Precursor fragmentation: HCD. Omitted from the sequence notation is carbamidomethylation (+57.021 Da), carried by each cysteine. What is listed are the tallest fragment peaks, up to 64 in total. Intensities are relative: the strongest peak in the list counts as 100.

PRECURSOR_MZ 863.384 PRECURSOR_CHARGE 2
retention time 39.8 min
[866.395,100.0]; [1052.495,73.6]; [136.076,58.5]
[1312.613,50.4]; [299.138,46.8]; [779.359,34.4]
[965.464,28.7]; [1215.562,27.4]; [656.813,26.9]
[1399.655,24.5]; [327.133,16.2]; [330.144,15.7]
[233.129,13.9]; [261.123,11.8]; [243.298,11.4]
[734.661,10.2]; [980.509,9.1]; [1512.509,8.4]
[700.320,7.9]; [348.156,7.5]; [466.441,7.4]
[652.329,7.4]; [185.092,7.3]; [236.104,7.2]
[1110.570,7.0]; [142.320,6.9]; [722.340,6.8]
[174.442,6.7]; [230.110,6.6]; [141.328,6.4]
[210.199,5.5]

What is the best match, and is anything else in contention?
1. YYSPYSVSGSGSTAGSR, 90%

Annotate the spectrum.
866.395 (y10); 1052.495 (y12); 136.076 (imm Y); 1312.613 (y14); 299.138 (a2); 779.359 (y9); 965.464 (y11); 1215.562 (y13); 656.813 (y14++); 1399.655 (y15); 327.133 (b2); 330.144 (internal-YSP-H2O); 233.129 (internal-PY-CO); 261.123 (internal-PY); 700.320 (y15++); 348.156 (internal-YSP); 185.092 (internal-SP); 722.340 (y8)

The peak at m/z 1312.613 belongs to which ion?
m/z 1312.613 is assigned as y14, that is, the last 14 residues (PYSVSGSGSTAGSR), charge 1+.